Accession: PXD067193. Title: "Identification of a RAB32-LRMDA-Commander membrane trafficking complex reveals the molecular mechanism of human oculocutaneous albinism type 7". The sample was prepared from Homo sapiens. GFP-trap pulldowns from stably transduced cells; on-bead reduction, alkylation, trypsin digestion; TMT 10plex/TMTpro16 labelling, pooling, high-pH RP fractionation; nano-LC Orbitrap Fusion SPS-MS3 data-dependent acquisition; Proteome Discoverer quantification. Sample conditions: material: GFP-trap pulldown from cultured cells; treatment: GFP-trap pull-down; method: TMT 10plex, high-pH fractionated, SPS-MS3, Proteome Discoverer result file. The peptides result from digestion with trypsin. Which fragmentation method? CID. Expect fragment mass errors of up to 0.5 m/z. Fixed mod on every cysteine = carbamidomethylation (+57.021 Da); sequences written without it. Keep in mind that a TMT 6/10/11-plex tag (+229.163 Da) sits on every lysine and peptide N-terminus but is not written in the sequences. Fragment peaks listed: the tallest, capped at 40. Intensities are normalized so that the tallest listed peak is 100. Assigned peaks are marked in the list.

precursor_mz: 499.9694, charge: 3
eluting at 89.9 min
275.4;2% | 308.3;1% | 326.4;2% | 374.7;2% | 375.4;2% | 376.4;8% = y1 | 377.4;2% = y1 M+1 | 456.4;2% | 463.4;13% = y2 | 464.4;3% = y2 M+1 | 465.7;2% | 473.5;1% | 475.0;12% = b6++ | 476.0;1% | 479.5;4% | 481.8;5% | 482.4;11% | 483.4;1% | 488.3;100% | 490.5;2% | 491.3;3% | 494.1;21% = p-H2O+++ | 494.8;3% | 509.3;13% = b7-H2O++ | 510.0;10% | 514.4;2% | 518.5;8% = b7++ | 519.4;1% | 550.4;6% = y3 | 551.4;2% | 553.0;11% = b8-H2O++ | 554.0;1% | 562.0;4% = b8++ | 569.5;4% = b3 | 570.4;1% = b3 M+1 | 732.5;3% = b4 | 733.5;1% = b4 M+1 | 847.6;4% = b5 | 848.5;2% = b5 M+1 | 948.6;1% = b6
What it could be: {"IILYDTSSK": "near certain, 99%"}
Monoisotopic mass: 1496.8856 Da
Precursor mass error: +0.5 ppm
Intensity explained: 43%
Bonds covered: 6 of 8
Observed mass: 1496.886 Da
Residues the ladder does not order: I1-L3